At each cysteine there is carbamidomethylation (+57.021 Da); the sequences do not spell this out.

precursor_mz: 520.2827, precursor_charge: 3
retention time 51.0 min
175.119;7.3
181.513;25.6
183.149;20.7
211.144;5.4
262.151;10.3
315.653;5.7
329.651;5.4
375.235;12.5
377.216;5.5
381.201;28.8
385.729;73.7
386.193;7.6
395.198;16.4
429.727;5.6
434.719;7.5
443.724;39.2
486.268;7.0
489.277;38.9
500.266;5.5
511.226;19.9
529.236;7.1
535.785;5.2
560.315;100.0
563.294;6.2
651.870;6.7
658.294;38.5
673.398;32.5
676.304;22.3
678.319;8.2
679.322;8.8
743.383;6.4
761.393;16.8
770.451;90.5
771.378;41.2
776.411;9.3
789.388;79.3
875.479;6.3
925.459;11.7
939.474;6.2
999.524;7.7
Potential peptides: {"EQDRFLPIANISR": "very strong"}
Modified residues: none
Molecular formula: C68H111N21O21
Precursor error: -0.0 ppm
Share of listed intensity explained: 83%
Bond coverage: 9 of 12
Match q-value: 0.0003
Taxon: Chlamydomonas reinhardtii
Precursor neutral mass: 1557.826 Da
Order taken from the database: E1-R4
Identified fragments:
175.119;7.3 (y(1))
181.513;25.6 (unassigned)
183.149;20.7 (int. LP-CO)
211.144;5.4 (int. LP)
262.151;10.3 (y(2))
315.653;5.7 (unassigned)
329.651;5.4 (b(5)-H2O^2+)
375.235;12.5 (y(3))
377.216;5.5 (y(7)-NH3^2+)
381.201;28.8 (unassigned)
385.729;73.7 (y(7)^2+)
386.193;7.6 (b(6)-H2O^2+)
395.198;16.4 (b(6)^2+)
429.727;5.6 (unassigned)
434.719;7.5 (b(7)-H2O^2+)
443.724;39.2 (b(7)^2+)
486.268;7.0 (unassigned)
489.277;38.9 (y(4))
500.266;5.5 (b(8)^2+)
511.226;19.9 (b(4)-H2O)
529.236;7.1 (b(4))
535.785;5.2 (b(9)^2+)
560.315;100.0 (y(5))
563.294;6.2 (unassigned)
651.870;6.7 (unassigned)
658.294;38.5 (b(5)-H2O)
673.398;32.5 (y(6))
676.304;22.3 (b(5))
678.319;8.2 (unassigned)
679.322;8.8 (unassigned)
743.383;6.4 (unassigned)
761.393;16.8 (a(6))
770.451;90.5 (y(7))
771.378;41.2 (b(6)-H2O)
776.411;9.3 (unassigned)
789.388;79.3 (b(6))
875.479;6.3 (unassigned)
925.459;11.7 (unassigned)
939.474;6.2 (unassigned)
999.524;7.7 (b(8))

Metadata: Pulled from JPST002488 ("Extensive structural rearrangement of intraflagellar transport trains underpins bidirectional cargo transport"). Organism: Chlamydomonas reinhardtii. The sample: strain: CC-4422 (dhc1b-3, mt+); genotype: dhc1b-3 temperature-sensitive dynein-2 heavy chain mutant; material: cilia; treatment: 34 °C for 10 hours, in situ DSSO cross-linking; medium: Tris-acetate-phosphate (TAP); extract: DSSO cross-linked peptides, size exclusion chromatography fraction; fraction: SEC B12. The protease used was trypsin. Instrument = Orbitrap Eclipse.